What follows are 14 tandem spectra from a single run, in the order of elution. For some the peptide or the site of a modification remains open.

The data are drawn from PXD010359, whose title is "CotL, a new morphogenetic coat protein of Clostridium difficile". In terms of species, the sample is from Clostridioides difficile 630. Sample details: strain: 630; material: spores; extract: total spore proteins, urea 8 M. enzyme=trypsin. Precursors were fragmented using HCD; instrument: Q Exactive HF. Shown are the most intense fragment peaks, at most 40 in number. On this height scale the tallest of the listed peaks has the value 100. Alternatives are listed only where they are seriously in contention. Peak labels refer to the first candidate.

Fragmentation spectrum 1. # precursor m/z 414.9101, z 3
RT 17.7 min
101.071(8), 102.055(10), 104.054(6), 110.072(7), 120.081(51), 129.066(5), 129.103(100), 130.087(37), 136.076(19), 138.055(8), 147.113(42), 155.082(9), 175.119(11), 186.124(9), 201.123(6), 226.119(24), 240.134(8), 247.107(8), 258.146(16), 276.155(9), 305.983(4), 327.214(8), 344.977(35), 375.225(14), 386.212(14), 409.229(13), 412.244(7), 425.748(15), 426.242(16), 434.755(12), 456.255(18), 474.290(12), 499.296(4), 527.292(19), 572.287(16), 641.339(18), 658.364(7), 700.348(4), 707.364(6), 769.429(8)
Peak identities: 147.113 -> y(1) +K, 276.155 -> y(2) +E, 375.225 -> y(3) +V, 474.290 -> y(4) +V, 327.214 -> b(2) +(cam)-RI, 456.255 -> b(3) +E, 527.292 -> b(4) +A, 641.339 -> b(5) +N, 769.429 -> b(6) +K, 434.755 -> b(7)^2 +V, 129.103 -> y(1)-H2O, 130.087 -> y(1)-NH3, 258.146 -> y(2)-H2O, 425.748 -> b(7)-H2O^2, 426.242 -> b(7)-NH3^2, 499.296 -> a(4), 409.229 -> precursor-NH3^3, 102.055 -> E immonium
Leading candidate: (cam)-RIEANKVVEK (0.70)

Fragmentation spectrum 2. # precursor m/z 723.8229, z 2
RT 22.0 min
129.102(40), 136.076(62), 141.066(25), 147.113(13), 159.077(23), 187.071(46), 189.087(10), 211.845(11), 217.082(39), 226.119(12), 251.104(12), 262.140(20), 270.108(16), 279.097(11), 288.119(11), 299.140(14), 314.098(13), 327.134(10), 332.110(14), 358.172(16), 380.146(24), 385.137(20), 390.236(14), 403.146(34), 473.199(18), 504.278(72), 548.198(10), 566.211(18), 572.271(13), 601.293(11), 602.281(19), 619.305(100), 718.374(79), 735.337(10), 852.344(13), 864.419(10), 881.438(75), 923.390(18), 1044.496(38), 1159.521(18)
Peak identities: 147.113 -> y(1) +K, 262.140 -> y(2) +D, 390.236 -> y(3) +K, 504.278 -> y(4) +N, 619.305 -> y(5) +N(deam), 718.374 -> y(6) +V, 881.438 -> y(7) +Y, 1044.496 -> y(8) +Y, 1159.521 -> y(9) +D, 187.071 -> b(2) +AD, 288.119 -> b(3) +T, 403.146 -> b(4) +D, 566.211 -> b(5) +Y, 129.102 -> y(1)-H2O, 601.293 -> y(5)-H2O, 602.281 -> y(5)-NH3, 864.419 -> y(7)-NH3, 270.108 -> b(3)-H2O, 385.137 -> b(4)-H2O, 548.198 -> b(5)-H2O, 159.077 -> a(2), 189.087 -> int DT-CO, 217.082 -> int DT, 251.104 -> int DY-CO, 279.097 -> int DY, 299.140 -> int YY-CO, 314.098 -> int DTD-H2O, 327.134 -> int YY, 332.110 -> int DTD, 358.172 -> int N(deam)NK, 380.146 -> int TDY, 473.199 -> int N(deam)NKD, 136.076 -> Y immonium
Leading candidate: ADTDYYVN(deam)NKDK (0.90); ADTDYYVNN(deam)KDK (0.05)
These differ only in where the modification sits.
Modified residues: deamidation on N8
Molecular formula: C62H91N15O25
Error: +0.1 ppm
Backbone bonds with an ion: 10 of 11
From protein: Phage-related cell wall hydrolase (Endolysin) (CD630_18980, Q187L1)

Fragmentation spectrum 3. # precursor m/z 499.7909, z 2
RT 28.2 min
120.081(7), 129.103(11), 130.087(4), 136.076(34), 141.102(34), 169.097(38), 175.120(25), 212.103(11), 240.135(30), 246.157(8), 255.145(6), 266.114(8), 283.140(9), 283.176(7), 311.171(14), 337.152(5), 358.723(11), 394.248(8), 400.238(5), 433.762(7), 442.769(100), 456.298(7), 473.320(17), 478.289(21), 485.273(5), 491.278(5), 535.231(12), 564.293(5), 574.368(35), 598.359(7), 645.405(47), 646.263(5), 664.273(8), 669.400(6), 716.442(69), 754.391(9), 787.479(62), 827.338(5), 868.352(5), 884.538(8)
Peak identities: 175.120 -> y(1) +R, 473.320 -> y(4) +GIK, 574.368 -> y(5) +T, 645.405 -> y(6) +A, 716.442 -> y(7) +A, 358.723 -> y(7)^2, 787.479 -> y(8) +A, 884.538 -> y(9) +P, 442.769 -> y(9)^2, 212.103 -> b(2) +(carb)-AP, 283.140 -> b(3) +A, 456.298 -> y(4)-NH3, 433.762 -> y(9)-H2O^2, 255.145 -> a(3), 491.278 -> precursor-NH3^2, 141.102 -> int PA-CO, 169.097 -> int PA, 240.135 -> int PAA, 311.171 -> int PAAA
Leading candidate: (carb)-APAAATGIKR (0.85)
Modified residues: carbamylation on the N-terminus
Molecular formula: C42H75N15O13
Error: +0.4 ppm
Backbone bonds with an ion: 7 of 9
From protein: Ferredoxin/flavodoxin oxidoreductase,beta subunit (CD630_01170, Q18CK7)

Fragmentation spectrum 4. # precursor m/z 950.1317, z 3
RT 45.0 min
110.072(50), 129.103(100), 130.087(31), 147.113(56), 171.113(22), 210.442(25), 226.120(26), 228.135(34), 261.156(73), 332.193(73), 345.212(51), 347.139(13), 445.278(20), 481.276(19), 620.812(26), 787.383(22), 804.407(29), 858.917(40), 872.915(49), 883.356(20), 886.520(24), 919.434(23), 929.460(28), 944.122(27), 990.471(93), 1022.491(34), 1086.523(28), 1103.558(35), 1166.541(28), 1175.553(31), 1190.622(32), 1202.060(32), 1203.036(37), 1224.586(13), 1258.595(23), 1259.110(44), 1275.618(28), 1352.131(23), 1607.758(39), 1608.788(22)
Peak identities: 147.113 -> y(1) +K, 261.156 -> y(2) +N, 332.193 -> y(3) +A, 445.278 -> y(4) +I, 804.407 -> y(7) +QC(cam)A, 919.434 -> y(8) +D, 990.471 -> y(9) +A, 1103.558 -> y(10) +L, 620.812 -> y(11)^2 +H, 1224.586 -> y(22)^2, 171.113 -> b(2) +IG, 228.135 -> b(3) +G, 1190.622 -> b(12), 1607.758 -> b(16), 872.915 -> b(17)^2 +H, 929.460 -> b(18)^2 +L, 1022.491 -> b(20)^2 +AD, 1086.523 -> b(21)^2 +Q, 1166.541 -> b(22)^2 +C(cam), 1202.060 -> b(23)^2 +A, 1258.595 -> b(24)^2 +I, 129.103 -> y(1)-H2O, 130.087 -> y(1)-NH3, 787.383 -> y(7)-NH3, 481.276 -> b(6)-H2O, 944.122 -> precursor-NH3^3, 110.072 -> H immonium
Leading candidate: IGGATVYTGRVDESSNHLADQC(cam)AIANK as its M+1 isotope (0.99)
Modified residues: carbamidomethylation on C22
Molecular formula: C118H191N37O43S
Backbone bonds with an ion: 15 of 26
From protein: Phage-related cell wall hydrolase (Endolysin) (CD630_18980, Q187L1)

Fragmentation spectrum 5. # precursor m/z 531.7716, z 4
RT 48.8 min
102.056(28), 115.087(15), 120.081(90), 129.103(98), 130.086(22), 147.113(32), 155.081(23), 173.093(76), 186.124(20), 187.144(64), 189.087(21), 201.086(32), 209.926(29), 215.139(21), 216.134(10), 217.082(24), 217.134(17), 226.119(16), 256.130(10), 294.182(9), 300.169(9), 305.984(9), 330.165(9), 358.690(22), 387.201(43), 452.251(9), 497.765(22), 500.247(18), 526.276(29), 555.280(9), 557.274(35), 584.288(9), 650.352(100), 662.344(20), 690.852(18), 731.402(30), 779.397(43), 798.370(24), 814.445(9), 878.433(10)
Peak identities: 147.113 -> y(1) +K, 294.182 -> y(2) +F, 452.251 -> y(4) +AS, 650.352 -> y(6) +PT, 779.397 -> y(7) +E, 497.765 -> y(9)^2 +SK, 555.280 -> y(10)^2 +D, 662.344 -> y(12)^2 +TL, 201.086 -> b(2) +AE, 557.274 -> b(5) +GK(cam)N, 129.103 -> y(1)-H2O, 130.086 -> y(1)-NH3, 173.093 -> a(2), 187.144 -> int TL-CO, 215.139 -> int TL, 216.134 -> int SK, 300.169 -> int K(cam)N, 330.165 -> int TLD, 102.056 -> E immonium, 120.081 -> F immonium
Leading candidate: AEGK(cam)NPFTLDSKEPTASFK (0.35); (cam)-AEGKNPFTLDSKEPTASFK (0.15); AEGKNPFTLDSK(cam)EPTASFK (0.10)
These differ only in where the modification sits.

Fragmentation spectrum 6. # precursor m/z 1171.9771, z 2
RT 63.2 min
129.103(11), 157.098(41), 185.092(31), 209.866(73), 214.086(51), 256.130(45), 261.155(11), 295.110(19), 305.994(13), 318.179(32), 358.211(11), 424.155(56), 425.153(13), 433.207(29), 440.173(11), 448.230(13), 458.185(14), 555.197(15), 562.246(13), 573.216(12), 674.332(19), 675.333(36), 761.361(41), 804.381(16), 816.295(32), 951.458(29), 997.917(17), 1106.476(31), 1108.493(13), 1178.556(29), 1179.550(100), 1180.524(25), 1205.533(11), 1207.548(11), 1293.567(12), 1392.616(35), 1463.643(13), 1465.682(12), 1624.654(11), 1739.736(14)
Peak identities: 448.230 -> y(3) +C(cam)LR, 674.332 -> y(5) +PE, 761.361 -> y(6) +S, 1106.476 -> y(9) +TED, 1205.533 -> y(10) +V, 295.110 -> b(2) +FM(ox), 424.155 -> b(3) +E, 555.197 -> b(4) +M, 675.333 -> y(5) isotope
Leading candidate: FM(ox)EMYC(cam)AGEVTEDSPEC(cam)LR as its M+3 isotope (0.90)
Modified residues: oxidation on M2, carbamidomethylation on C6 and carbamidomethylation on C17
Molecular formula: C96H146N24O36S4
Backbone bonds with an ion: 8 of 18
From protein: Proline iminopeptidase (pip, Q184M8)

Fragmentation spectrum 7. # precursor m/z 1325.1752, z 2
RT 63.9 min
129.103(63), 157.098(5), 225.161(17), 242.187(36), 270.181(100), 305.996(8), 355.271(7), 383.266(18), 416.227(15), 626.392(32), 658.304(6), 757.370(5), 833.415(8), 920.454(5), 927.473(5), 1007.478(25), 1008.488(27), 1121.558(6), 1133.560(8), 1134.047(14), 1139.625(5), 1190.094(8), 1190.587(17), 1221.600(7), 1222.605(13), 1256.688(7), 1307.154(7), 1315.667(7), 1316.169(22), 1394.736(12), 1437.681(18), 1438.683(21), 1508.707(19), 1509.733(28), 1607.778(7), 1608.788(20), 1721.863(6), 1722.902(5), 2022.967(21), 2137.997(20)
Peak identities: 416.227 -> y(4), 833.415 -> y(9), 920.454 -> y(10) +S, 1007.478 -> y(11) +S, 1221.600 -> y(13) +TI, 1437.681 -> y(15) +SE, 1508.707 -> y(16) +A, 1607.778 -> y(17) +V, 157.098 -> b(2) +GV, 270.181 -> b(3) +I, 383.266 -> b(4) +L, 626.392 -> b(6) +KN(deam), 927.473 -> b(9) +GED, 1139.625 -> b(11) +IV, 658.304 -> y(7)-NH3, 129.103 -> a(2), 242.187 -> a(3), 355.271 -> a(4), 1315.667 -> precursor-NH3^2, 1008.488 -> y(11) isotope, 1222.605 -> y(13) isotope, 1316.169 -> precursor-NH3^2 isotope, 1438.683 -> y(15) isotope, 1608.788 -> y(17) isotope
Leading candidate: GVILKN(deam)GEDIVASETISSGTGTTGPSR as its M+2 isotope (0.90)
Modified residues: deamidation on N6
Molecular formula: C110H187N31O44
Backbone bonds with an ion: 13 of 26
From protein: 2-hydroxyisocaproyl-CoA dehydratase activator (hadI, Q5U925)

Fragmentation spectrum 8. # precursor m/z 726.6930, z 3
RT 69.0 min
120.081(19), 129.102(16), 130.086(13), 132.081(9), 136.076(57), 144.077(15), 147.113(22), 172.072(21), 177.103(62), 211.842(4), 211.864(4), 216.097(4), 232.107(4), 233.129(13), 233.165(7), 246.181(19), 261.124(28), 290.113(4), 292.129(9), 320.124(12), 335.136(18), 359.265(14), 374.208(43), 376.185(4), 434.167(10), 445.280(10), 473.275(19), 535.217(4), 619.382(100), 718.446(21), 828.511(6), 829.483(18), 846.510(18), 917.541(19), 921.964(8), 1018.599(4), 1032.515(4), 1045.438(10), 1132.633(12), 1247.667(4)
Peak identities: 147.113 -> y(1) +K, 246.181 -> y(2) +V, 359.265 -> y(3) +L, 619.382 -> y(5) +PY, 718.446 -> y(6) +V, 846.510 -> y(7) +Q, 917.541 -> y(8) +A, 1018.599 -> y(9) +T, 1132.633 -> y(10) +N, 1247.667 -> y(11) +D, 921.964 -> y(15)^2, 172.072 -> b(2) +NG, 335.136 -> b(3) +Y, 1045.438 -> b(8), 129.102 -> y(1)-H2O, 130.086 -> y(1)-NH3, 829.483 -> y(7)-NH3, 144.077 -> a(2), 216.097 -> int NT, 233.129 -> int PY-CO, 261.124 -> int PY, 374.208 -> int PYL, 473.275 -> int VPYL, 120.081 -> F immonium, 136.076 -> Y immonium
Leading candidate: NGYEYRFDNTAQVPYLVK as its M+1 isotope (0.99)
Modified residues: none
Molecular formula: C100H145N25O30
Backbone bonds with an ion: 12 of 17
From protein: Peroxiredoxin (cotE, Q18BV5)

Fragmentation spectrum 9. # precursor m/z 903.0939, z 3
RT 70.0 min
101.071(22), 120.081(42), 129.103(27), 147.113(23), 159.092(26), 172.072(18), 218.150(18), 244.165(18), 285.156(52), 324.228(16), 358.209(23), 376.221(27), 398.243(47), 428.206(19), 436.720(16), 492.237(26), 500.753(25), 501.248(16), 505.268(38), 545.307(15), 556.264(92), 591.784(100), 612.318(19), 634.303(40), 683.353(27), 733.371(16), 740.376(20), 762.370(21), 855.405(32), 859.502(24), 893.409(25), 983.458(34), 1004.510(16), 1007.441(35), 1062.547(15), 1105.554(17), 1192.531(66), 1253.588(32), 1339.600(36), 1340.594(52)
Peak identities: 147.113 -> y(1) +K, 218.150 -> y(2) +A, 376.221 -> y(4) +GT, 505.268 -> y(5) +E, 634.303 -> y(6) +E, 733.371 -> y(7) +V, 893.409 -> y(8) +C(cam), 1007.441 -> y(9) +N, 1192.531 -> y(11) +GQ, 1339.600 -> y(12) +F, 762.370 -> y(14)^2 +AL, 324.228 -> b(3) +IPI, 612.318 -> b(6) +AGC(cam), 683.353 -> b(7) +A, 740.376 -> b(8) +G, 855.405 -> b(9) +D, 983.458 -> b(10) +Q, 1253.588 -> b(13) +QAA, 129.103 -> y(1)-H2O, 358.209 -> y(4)-H2O, 101.071 -> Q immonium, 120.081 -> F immonium, 1340.594 -> y(12) isotope
Leading candidate: IPIAGC(cam)AGDQQAALFGQNC(cam)VEEGTAK as its M+2 isotope (0.98)
Modified residues: carbamidomethylation on C6 and carbamidomethylation on C19
Molecular formula: C113H181N33O40S2
Backbone bonds with an ion: 18 of 25
From protein: Glycerol kinase (glpK2, Q18BQ0)

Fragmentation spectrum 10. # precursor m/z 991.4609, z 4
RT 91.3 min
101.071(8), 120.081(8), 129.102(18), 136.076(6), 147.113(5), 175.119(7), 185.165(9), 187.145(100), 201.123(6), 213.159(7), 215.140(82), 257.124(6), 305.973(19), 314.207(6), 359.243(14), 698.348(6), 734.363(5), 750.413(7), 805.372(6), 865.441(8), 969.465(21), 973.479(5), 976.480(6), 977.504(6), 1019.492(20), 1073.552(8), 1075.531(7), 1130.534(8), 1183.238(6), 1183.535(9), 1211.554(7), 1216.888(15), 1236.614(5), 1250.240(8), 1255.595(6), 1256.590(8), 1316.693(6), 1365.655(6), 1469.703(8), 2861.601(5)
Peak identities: 175.119 -> y(1) +R, 359.243 -> y(3) +AL, 750.413 -> y(6) +YLD, 865.441 -> y(7) +D, 1365.655 -> y(11), 805.372 -> y(13)^2 +DE, 969.465 -> y(16)^2 +NTL, 1075.531 -> y(18)^2 +IV, 1183.535 -> y(30)^3, 1250.240 -> y(32)^3 +VT, 215.140 -> b(2) +TL, 314.207 -> b(3) +V, 187.145 -> a(2), 185.165 -> int LV-CO, 201.123 -> int VT, 213.159 -> int LV, 120.081 -> F immonium, 136.076 -> Y immonium
Leading candidate: TLVTC(cam)DSFGSHYSN(deam)DKIVNTLDENEEKDYLDALR (0.55); TLVTC(cam)DSFGSHYSNDKIVNTLDENEEKDYLDALR as its M+1 isotope (0.15); TLVTC(cam)DSFGSHYSNDKIVNTLDEDEEKDYLDALR (0.10); TLVTC(cam)DSFGSHYSNDKIVN(deam)TLDENEEKDYLDALR (0.05)

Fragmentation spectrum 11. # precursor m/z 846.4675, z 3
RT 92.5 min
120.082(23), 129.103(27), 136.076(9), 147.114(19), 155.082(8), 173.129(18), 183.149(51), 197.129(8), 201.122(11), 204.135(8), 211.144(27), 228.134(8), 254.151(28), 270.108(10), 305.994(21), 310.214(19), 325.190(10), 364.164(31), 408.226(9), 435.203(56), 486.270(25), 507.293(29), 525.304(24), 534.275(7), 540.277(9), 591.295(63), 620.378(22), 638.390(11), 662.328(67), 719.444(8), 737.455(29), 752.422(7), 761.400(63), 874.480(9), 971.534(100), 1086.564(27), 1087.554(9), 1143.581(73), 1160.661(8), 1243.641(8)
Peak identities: 147.114 -> y(1) +K, 204.135 -> y(2) +G, 364.164 -> y(3) +C(cam), 435.203 -> y(4) +A, 534.275 -> y(5) +V, 591.295 -> y(6) +G, 662.328 -> y(7) +A, 761.400 -> y(8) +V, 874.480 -> y(9) +I, 971.534 -> y(10) +P, 486.270 -> y(10)^2, 1086.564 -> y(11) +D, 1143.581 -> y(12) +G, 155.082 -> b(2) +GP, 254.151 -> b(3) +V, 325.190 -> b(4) +A, 525.304 -> b(6) +TV, 638.390 -> b(7) +L, 737.455 -> b(8) +V, 129.103 -> y(1)-H2O, 408.226 -> b(5)-H2O, 507.293 -> b(6)-H2O, 620.378 -> b(7)-H2O, 719.444 -> b(8)-H2O, 173.129 -> int TV-CO, 183.149 -> int PI-CO, 197.129 -> int PV, 201.122 -> int TV, 211.144 -> int PI, 228.134 -> int VQ, 270.108 -> int GDP, 310.214 -> int PIV
Leading candidate: GPVATVLVQGGTLTVGDPIVAGVAC(cam)GK as its M+1 isotope (0.99)
Modified residues: carbamidomethylation on C25
Molecular formula: C111H190N30O35S
Backbone bonds with an ion: 18 of 26
From protein: Translation initiation factor IF-2 (infB, Q18BH4)

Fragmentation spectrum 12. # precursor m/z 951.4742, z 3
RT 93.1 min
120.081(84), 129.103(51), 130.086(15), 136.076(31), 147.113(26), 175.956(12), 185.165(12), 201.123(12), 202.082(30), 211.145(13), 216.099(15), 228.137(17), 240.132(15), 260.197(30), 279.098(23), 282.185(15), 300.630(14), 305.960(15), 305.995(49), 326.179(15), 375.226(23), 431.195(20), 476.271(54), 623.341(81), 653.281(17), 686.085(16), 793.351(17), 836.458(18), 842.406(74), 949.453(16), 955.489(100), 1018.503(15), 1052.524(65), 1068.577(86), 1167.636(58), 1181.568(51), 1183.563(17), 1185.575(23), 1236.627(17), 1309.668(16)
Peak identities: 147.113 -> y(1) +K, 260.197 -> y(2) +L, 375.226 -> y(3) +D, 476.271 -> y(4) +T, 623.341 -> y(5) +F, 836.458 -> y(7) +NV, 1052.524 -> y(9) +SE, 1181.568 -> y(10) +E, 279.098 -> b(2) +YD, 842.406 -> b(7), 955.489 -> b(8) +I, 1068.577 -> b(9) +L, 1167.636 -> b(10) +V, 129.103 -> y(1)-H2O, 130.086 -> y(1)-NH3, 202.082 -> int SN, 216.099 -> int SQ, 120.081 -> F immonium, 136.076 -> Y immonium
Leading candidate: YDLIEHAILVSNSSQESENVFTDLK as its M+1 isotope (0.95)
Modified residues: none
Molecular formula: C125H195N31O45
Backbone bonds with an ion: 13 of 24
From protein: Sirohydrochlorin cobaltochelatase (cbiK, Q180S2)

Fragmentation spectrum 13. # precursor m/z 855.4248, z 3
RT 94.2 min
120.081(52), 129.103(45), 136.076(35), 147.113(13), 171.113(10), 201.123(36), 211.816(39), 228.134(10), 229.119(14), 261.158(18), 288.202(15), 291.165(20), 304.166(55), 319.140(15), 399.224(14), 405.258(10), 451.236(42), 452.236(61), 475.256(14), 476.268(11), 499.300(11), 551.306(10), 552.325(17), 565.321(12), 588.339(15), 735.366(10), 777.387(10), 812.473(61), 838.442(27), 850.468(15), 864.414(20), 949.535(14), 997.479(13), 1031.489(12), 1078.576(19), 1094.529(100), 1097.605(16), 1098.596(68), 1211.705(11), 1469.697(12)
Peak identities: 147.113 -> y(1) +K, 261.158 -> y(2) +N, 475.256 -> y(4) +DV, 588.339 -> y(5) +L, 850.468 -> y(7) +YV, 949.535 -> y(8) +V, 1078.576 -> y(9) +E, 229.119 -> b(2) +VE, 129.103 -> y(1)-H2O, 201.123 -> a(2), 136.076 -> Y immonium
Leading candidate: VESVEDVVSEGQEVEVYVLDVNK (0.90)
Modified residues: none
Molecular formula: C111H178N26O43
Error: -0.6 ppm
Backbone bonds with an ion: 8 of 22

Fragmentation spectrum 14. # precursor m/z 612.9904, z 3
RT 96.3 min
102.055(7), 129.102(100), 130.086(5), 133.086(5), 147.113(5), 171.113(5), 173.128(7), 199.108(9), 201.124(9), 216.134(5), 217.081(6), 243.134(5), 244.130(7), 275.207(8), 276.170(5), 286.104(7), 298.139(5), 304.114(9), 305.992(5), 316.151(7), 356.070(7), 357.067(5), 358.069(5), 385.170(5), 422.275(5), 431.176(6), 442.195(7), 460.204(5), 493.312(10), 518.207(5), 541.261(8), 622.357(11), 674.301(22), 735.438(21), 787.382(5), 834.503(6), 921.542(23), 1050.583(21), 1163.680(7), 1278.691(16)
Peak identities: 147.113 -> y(1) +K, 275.207 -> y(2) +K, 422.275 -> y(3) +F, 493.312 -> y(4) +A, 622.357 -> y(5) +E, 735.438 -> y(6) +L, 834.503 -> y(7) +V, 921.542 -> y(8) +S, 1050.583 -> y(9) +E, 1278.691 -> y(11) +DI, 244.130 -> b(2) +(cam)-VS, 460.204 -> b(4) +DT, 674.301 -> b(6) +VD, 787.382 -> b(7) +I, 130.086 -> y(1)-NH3, 442.195 -> b(4)-H2O, 541.261 -> b(5)-H2O, 129.102 -> a(1), 216.134 -> a(2), 173.128 -> int TV-CO, 201.124 -> int TV, 217.081 -> int DT, 243.134 -> int IE, 276.170 -> int FK, 286.104 -> int SDT-H2O, 298.139 -> int DTV-H2O, 304.114 -> int SDT, 316.151 -> int DTV, 431.176 -> int DTVD, 102.055 -> E immonium
Leading candidate: (cam)-VSDTVDIESVLEAFKK (0.70)